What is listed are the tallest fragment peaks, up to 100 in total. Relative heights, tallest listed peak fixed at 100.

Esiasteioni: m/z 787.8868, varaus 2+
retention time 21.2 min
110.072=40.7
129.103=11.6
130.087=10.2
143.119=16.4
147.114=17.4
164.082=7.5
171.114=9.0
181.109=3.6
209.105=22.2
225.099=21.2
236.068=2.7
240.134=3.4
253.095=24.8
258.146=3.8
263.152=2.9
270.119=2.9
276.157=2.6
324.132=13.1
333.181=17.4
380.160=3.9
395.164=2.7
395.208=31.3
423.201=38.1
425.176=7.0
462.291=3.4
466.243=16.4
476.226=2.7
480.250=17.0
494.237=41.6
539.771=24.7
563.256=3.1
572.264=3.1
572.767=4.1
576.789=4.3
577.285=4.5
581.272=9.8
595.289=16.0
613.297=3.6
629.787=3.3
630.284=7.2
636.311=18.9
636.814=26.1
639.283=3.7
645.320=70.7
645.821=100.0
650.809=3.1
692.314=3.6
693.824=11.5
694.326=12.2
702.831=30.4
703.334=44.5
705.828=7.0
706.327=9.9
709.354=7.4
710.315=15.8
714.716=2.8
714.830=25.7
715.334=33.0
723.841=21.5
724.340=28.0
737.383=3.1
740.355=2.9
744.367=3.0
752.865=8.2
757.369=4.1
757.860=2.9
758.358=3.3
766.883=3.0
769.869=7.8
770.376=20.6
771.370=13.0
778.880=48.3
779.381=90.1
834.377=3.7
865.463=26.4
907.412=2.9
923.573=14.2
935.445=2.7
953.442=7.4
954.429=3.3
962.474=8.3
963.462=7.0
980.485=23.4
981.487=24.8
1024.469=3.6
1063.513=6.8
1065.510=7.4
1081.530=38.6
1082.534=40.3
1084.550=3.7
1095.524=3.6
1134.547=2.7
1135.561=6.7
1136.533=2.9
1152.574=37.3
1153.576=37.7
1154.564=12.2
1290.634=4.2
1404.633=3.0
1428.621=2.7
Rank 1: AVDHATN(+0.98)RTQFGEK, secure, 99%
Mods: deamidation on N7
Formula: C66H103N21O24
Calculated mass: 1573.7485 Da
Matched intensity: 80%
Bonds covered: 11 of 13
Protein: Very long-chain specific acyl-CoA dehydrogenase, mitochondrial (ACADVL, P49748)
Neutral mass: 1573.759 Da
Residues the ladder does not order: A1-V2, T9-Q10
Assignments: 147.114 is y1 +K, 276.157 is y2 +E, 333.181 is y3 +G, 480.250 is y4 +F, 709.354 is y6 +TQ, 865.463 is y7 +R, 980.485 is y8 +N(+0.98), 1081.530 is y9 +T, 1152.574 is y10 +A, 576.789 is y10(2+), 645.320 is y11(2+) +H, 702.831 is y12(2+) +D, 171.114 is b2 +AV, 423.201 is b4 +DH, 494.237 is b5 +A, 595.289 is b6 +T, 710.315 is b7 +N(+0.98), 1095.524 is b10 +RTQ, 714.830 is b13(2+) +FGE, 129.103 is y1-H2O, 130.087 is y1-NH3, 962.474 is y8-H2O, 963.462 is y8-NH3, 1063.513 is y9-H2O, 1134.547 is y10-H2O, 1135.561 is y10-NH3, 636.311 is y11-H2O(2+), 636.814 is y11-NH3(2+), 693.824 is y12-H2O(2+), 694.326 is y12-NH3(2+), 476.226 is b5-H2O, 577.285 is b6-H2O, 692.314 is b7-H2O, 705.828 is b13-H2O(2+), 706.327 is b13-NH3(2+), 143.119 is a2, 258.146 is a3, 395.208 is a4, 466.243 is a5, 778.880 is precursor-H2O(2+), 779.381 is precursor-NH3(2+), 181.109 is internal HA-CO, 209.105 is internal HA, 225.099 is internal DH-CO, 253.095 is internal DH, 324.132 is internal DHA, 110.072 is imm. H, 645.821 is y11(2+) iso1, 703.334 is y12(2+) iso1, 715.334 is b13(2+) iso1, 981.487 is y8 iso1, 1082.534 is y9 iso1, 1153.576 is y10 iso1

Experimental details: The sample analysed here came from Homo sapiens. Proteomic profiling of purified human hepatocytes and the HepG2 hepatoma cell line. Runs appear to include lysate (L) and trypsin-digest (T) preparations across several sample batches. The sample: method: Q Exactive, LC-MS/MS. Proteolytic enzyme: trypsin. Precursors were fragmented using HCD.